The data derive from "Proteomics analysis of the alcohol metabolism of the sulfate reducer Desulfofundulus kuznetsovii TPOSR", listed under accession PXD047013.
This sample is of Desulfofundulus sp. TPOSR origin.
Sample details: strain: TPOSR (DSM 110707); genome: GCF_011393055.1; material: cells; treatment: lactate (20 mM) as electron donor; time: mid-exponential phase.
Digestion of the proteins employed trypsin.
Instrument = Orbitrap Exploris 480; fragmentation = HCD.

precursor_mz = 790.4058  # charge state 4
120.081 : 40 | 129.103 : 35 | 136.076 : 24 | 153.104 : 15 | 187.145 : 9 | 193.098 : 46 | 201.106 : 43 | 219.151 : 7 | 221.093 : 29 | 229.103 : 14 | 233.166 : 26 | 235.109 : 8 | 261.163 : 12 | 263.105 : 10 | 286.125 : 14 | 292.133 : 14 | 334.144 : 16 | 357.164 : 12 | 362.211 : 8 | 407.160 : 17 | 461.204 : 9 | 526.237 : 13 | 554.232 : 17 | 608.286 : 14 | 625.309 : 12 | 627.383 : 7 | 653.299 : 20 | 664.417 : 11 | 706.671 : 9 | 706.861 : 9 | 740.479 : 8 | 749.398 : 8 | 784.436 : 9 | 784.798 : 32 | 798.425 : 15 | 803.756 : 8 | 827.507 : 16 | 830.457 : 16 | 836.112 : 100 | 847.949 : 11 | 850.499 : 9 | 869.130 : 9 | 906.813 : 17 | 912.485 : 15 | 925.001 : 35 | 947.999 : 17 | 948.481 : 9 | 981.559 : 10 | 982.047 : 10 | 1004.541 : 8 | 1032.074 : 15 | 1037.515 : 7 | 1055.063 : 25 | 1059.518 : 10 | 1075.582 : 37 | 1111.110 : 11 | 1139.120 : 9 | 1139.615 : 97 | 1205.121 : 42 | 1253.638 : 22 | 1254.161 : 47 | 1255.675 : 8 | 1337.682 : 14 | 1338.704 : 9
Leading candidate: GYADFVPMGASTIPLRGSEDIMWTIKFR
Est. probability: 0.99
Molecular formula: C144H220N36O40S2
Monoisotopic mass: 3157.5729 Da
Precursor mass error: +6.7 ppm
Precursor neutral mass: 3157.594 Da
Annotated peaks:
y5: 664.417
y6: 850.499
y7: 981.559
y10: 1338.704
y15^2: 925.001
y17^2: 1032.074
y18^2: 1075.582
y19^2: 1111.110
y20^2: 1139.615
y21^2: 1205.121
y21^3: 803.756
y22^2: 1253.638
y22^3: 836.112
y23^3: 869.130
b2: 221.093
b3: 292.133
b4: 407.160
b5: 554.232
b6: 653.299
a2: 193.098
a5: 526.237
int(PM-CO): 201.106
int(PM): 229.103
int(YA): 235.109
int(DF): 263.105
int(PMG): 286.125
int(ADF): 334.144
int(PMGA): 357.164
immonium F: 120.081
immonium Y: 136.076